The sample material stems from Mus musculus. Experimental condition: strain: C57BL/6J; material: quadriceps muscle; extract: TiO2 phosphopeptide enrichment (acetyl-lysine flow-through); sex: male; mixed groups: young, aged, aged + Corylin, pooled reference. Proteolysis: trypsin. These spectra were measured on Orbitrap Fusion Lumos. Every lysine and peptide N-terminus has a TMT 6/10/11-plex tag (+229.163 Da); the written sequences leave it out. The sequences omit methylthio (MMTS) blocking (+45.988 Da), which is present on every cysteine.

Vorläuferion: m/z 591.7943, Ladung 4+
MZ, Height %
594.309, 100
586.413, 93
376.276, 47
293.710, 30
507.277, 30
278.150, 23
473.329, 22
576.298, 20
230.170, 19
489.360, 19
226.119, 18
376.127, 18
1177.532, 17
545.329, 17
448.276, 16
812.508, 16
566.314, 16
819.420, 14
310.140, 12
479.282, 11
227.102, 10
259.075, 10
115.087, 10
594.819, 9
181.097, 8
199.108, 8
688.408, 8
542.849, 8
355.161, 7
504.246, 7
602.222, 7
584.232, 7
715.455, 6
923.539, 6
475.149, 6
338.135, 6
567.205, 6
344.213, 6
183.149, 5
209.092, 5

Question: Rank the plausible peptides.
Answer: GGYSPQEGGDPPT[Phospho]PEPLK
P(correct): 99%

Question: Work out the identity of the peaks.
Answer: int(PE-28) 199.108, int(PE-18) 209.092, int(PQ) 226.119, int(PE) 227.102, cleaved tag 230.170, y3^2+ 293.710, int(DPP) 310.140, b2 344.213, int(PQE) 355.161, int(PPT[Phospho]) 376.127, y1 376.276, y6-98^2+ 448.276, a3 479.282, y2 489.360, b3 507.277, y8-98^2+ 545.329, a4 566.314, b4-18 576.298, int(PQEGGD) 584.232, y3 586.413, b4 594.309, int(PPT[Phospho]PE) 602.222, y4 715.455, y5 812.508, b6 819.420, b10 1177.532

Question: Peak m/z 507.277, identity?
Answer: The peak at m/z 507.277 is b3: the first 3 residues (GGY), charge 1+.

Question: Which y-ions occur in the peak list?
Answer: y1, y2, y3, y4 and y5.

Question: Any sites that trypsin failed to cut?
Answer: There are none.

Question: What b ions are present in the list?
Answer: b2, b3, b4, b6 and b10.